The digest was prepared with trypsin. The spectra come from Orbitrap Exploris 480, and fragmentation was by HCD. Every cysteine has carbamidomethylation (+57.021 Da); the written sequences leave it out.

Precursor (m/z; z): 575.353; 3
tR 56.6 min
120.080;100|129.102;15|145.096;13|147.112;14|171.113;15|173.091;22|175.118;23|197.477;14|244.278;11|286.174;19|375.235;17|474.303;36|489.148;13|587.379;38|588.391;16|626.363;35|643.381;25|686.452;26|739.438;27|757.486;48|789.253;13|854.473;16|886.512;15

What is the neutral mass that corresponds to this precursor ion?
By the relation M = (m/z − 1.00728) × 3, M is 1723.037 Da.

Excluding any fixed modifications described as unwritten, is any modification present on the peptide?
Nope.

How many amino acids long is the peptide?
It has 17 residues.

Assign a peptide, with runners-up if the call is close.
* TALNVIGNALAVLVISR: 99%

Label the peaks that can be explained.
- 757.486: y7+
- 587.379: y5+
- 474.303: y4+
- 686.452: y6+
- 175.118: y1+
- 173.091: b2+
- 286.174: b3+
- 375.235: y3+
- 854.473: b9+
- 171.113: internal IG
- 145.096: a2+

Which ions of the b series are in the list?
b2, b3 and b9.

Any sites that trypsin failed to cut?
Missed sites: 0.